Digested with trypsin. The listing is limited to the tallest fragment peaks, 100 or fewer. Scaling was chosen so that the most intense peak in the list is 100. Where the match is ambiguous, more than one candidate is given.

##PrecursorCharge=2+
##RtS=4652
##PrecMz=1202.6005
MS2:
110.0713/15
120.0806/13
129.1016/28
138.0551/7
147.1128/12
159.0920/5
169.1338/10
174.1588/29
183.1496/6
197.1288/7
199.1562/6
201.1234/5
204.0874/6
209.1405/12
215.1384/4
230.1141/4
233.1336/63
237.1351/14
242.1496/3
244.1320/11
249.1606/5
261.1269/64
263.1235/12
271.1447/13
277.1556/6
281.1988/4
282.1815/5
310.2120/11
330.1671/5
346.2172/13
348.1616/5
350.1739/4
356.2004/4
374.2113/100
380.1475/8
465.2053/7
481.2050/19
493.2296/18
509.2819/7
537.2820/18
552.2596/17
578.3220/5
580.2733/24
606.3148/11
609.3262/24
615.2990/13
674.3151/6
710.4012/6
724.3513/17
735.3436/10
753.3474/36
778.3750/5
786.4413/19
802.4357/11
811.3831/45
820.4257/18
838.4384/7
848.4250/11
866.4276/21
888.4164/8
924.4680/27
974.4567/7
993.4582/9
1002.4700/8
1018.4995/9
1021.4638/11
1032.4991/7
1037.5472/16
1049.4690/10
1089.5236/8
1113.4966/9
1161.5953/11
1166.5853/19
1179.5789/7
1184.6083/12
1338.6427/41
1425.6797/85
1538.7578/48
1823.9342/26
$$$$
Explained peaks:
  129.1016 y1-H2O
  147.1128 y1
  197.1288 b2-CH4SO
  201.1234 int. IS
  233.1336 a2
  249.1606 int. IY-CO
  261.1269 b2
  277.1556 int. IY
  310.2120 b3-CH4SO
  330.1671 int. TDI
  346.2172 a3
  356.2004 b3-H2O
  374.2113 b3
  380.1475 int. YTD
  493.2296 int. IYTD
  609.3262 y5
  724.3513 y6
  735.3436 b6-H2O
  753.3474 b6
  802.4357 b7-CH4SO
  811.3831 y7
  838.4384 a7
  848.4250 b7-H2O
  866.4276 b7
  924.4680 y8
  1037.5472 y9
  1166.5853 y10
  1338.6427 y12
  1425.6797 y13
  1538.7578 y14
Interpretation: M(+15.99)IIYTDIISGDELLSDAYDLK
Confidence in the match: high
Could also be: none found
Modified residues: oxidation on M1; Theoretical neutral mass: 2403.1767 Da; Explained intensity: 60%; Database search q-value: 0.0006; Neutral mass: 2403.186 Da; Order taken from the database: M1-I2, Y4-D6, G10-D11, A17-L20